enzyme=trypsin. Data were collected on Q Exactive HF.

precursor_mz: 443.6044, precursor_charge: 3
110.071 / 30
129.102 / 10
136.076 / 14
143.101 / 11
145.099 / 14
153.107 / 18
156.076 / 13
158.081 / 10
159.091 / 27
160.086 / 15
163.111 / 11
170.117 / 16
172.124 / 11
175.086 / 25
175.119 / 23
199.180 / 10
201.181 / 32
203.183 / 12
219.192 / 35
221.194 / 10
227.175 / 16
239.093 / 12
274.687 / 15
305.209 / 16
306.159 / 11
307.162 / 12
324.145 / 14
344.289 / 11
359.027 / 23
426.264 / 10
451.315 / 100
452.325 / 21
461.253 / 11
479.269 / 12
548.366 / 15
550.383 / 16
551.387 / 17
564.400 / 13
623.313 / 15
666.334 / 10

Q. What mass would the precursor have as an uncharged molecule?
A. Mass (neutral) 1327.791 Da, computed as (m/z − 1.00728) × 3.

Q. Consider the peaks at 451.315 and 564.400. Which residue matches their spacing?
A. Taking the difference yields 113.085, in agreement with leucine or isoleucine (L/I), residue mass 113.084.

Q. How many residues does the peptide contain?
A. Length: 8 residues.

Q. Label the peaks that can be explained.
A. 451.315 is y1 +K[iTRAQ8plex], 564.400 is y2 +I, 324.145 is b2 +WH, 666.334 is b5 +TIQ, 110.071 is immonium H, 159.091 is immonium W

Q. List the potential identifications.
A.
- WHTIQVIK[iTRAQ8plex] (prob. 0.98)

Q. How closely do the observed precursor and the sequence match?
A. With a calculated m/z of 443.6046, the error comes to -0.4 ppm.

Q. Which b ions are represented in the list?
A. b2 and b5.

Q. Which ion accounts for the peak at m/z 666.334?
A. The ion observed at m/z 666.334 is b5. It represents the first 5 residues (WHTIQ), charge 1+.

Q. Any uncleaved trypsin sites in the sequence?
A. No missed sites.